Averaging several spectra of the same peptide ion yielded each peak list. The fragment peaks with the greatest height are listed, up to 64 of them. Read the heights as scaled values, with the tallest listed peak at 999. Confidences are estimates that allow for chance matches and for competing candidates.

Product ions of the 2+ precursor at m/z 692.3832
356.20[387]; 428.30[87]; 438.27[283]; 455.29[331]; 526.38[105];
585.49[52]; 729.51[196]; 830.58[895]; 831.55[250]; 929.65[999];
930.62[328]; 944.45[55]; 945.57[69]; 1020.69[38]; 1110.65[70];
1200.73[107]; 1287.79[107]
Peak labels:
  729.51 y6
  830.58 y7 +T
  929.65 y8 +V
  356.20 b4
  455.29 b5 +V
  1110.65 b11
  438.27 b5-NH3
  526.38 a6
  831.55 y7 isotope
  930.62 y8 isotope
ID: PSGNVVTQVLDVR - 0.90
Mods: none
Molecular formula: C59H102N18O20
Monoisotopic mass: 1382.7518 Da
Intensity explained: 88%
Residues the ladder does not order: P1-N4, Q8-D11, V12-R13

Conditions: Sample origin: Zea mays. Fragmentation technique: HCD. The fragment scans are low resolution (about ±0.5 m/z).